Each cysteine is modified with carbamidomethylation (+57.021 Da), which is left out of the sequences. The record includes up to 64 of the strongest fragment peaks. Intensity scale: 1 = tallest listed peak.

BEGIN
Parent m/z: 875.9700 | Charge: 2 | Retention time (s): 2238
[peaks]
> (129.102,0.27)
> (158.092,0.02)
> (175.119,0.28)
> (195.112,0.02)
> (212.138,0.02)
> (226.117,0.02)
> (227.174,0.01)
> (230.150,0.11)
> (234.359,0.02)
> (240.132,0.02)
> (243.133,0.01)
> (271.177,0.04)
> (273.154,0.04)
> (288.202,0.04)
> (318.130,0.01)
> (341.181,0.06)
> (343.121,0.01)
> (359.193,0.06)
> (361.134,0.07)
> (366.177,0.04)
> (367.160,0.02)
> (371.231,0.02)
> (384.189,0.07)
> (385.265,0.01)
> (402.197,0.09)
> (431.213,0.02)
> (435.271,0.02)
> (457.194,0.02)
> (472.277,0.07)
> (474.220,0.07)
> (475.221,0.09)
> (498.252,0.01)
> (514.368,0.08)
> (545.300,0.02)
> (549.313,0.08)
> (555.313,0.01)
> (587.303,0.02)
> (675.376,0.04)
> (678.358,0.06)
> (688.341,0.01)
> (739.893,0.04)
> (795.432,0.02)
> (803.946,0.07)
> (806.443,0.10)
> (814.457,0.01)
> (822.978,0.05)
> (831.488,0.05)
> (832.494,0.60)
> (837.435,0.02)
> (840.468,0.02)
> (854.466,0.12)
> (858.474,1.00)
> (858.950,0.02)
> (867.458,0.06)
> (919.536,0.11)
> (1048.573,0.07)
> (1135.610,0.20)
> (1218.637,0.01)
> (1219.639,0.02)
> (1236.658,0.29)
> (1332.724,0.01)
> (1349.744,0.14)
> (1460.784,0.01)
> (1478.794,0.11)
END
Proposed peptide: [Carbamyl]-TKELTSELKENFIR - very strong, 99%
Molecular formula: C76H127N21O26; Calculated monoisotopic mass: 1749.9261 Da; Precursor mass error: -0.4 ppm; Matched intensity: 42%; Organism: Homo sapiens; Measured neutral mass: 1749.925 Da; Residues whose order the peaks leave open: none
Annotation:
158.092	y(1)-NH3
175.119	y(1)
271.177	y(2)-NH3
273.154	b(2)
288.202	y(2)
318.130	int. TSE
371.231	int. KEL
384.189	b(3)-H2O
402.197	b(3)
431.213	int. ELTS
435.271	y(3)
472.277	int. KELT
498.252	b(4)-NH3
549.313	y(4)
675.376	y(11)++
678.358	y(5)
739.893	y(12)++
795.432	y(13)-NH3++
803.946	y(13)++
806.443	y(6)
867.458	prec-NH3++
919.536	y(7)
1048.573	y(8)
1135.610	y(9)
1218.637	y(10)-H2O
1219.639	y(10)-NH3
1236.658	y(10)
1332.724	y(11)-NH3
1349.744	y(11)
1460.784	y(12)-H2O
1478.794	y(12)

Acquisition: Sample species: Homo sapiens. Sample conditions: material: lung tissue; clinical group: lung squamous cell carcinoma tumor; method: label-free LC-MS/MS, Q Exactive, basic reversed-phase fractionation; fraction: bRPLC fraction 07. The digesting enzyme was trypsin. How were the ions fragmented? By HCD.